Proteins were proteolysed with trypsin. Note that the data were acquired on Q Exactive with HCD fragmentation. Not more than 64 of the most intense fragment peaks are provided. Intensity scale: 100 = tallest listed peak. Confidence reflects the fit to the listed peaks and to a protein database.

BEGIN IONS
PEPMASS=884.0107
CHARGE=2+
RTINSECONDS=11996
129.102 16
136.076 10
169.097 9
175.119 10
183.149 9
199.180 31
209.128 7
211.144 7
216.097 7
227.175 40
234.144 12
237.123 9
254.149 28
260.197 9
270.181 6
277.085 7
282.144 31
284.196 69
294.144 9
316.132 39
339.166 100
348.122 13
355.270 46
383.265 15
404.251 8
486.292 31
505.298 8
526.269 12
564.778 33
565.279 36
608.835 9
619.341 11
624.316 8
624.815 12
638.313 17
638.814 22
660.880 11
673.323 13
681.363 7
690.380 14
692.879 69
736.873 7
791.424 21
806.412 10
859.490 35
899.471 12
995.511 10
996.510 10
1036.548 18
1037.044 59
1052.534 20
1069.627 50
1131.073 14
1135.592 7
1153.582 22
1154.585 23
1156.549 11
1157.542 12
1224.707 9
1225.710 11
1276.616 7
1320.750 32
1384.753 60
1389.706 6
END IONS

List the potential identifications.
LIGVPAM(ox)PLPLYPELK
Assignment confidence: secure

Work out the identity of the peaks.
260.20 (y2); 486.29 (y4); 859.49 (y7); 1069.63 (y9); 608.84 (y10++); 1384.75 (y12); 692.88 (y12++); 227.18 (b2); 284.20 (b3); 383.27 (b4); 129.10 (y1-H2O); 1320.75 (y12-CH4SO); 660.88 (y12-CH4SO++); 199.18 (a2); 355.27 (a4); 254.15 (int. GVP); 270.18 (int. IGV); 316.13 (int. PAM(ox)); 526.27 (int. PAM(ox)PL); 136.08 (imm. Y)